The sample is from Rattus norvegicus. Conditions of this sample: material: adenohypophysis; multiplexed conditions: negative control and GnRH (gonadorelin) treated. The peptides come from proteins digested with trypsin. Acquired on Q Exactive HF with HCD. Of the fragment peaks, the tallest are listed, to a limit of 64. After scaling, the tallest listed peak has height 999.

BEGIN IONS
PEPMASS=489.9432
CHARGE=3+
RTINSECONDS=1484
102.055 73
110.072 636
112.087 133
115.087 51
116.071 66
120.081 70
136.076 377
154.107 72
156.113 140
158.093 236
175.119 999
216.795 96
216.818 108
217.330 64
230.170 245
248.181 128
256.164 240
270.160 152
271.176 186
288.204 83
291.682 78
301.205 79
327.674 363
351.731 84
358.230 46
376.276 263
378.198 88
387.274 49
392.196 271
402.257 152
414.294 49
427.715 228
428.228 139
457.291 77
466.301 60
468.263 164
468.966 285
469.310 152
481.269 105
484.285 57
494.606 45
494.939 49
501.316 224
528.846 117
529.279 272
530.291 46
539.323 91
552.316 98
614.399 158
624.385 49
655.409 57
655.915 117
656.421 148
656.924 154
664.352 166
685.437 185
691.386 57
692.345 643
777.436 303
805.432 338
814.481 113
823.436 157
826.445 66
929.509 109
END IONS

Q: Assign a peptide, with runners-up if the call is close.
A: [+229.1629]-ATHDEAINVLR
Match confidence: 0.99

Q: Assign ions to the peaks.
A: y1 (175.119) | y2 (288.204) | y3 (387.274) | y4 (501.316) | y5 (614.399) | y6 (685.437) | y7 (814.481) | y8 (929.509) | b1 (301.205) | b2 (402.257) | b3 2+ (270.160) | b4 2+ (327.674) | b5 2+ (392.196) | b6 2+ (427.715) | y1-NH3 (158.093) | y2-NH3 (271.176) | y4-NH3 (484.285) | Imm-E (102.055) | Imm-H (110.072) | Imm-R-NH3 (112.087) | whole tag (230.170)

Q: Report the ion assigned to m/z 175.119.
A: Peak m/z 175.119 -> y1: the last residue (R), charge 1+.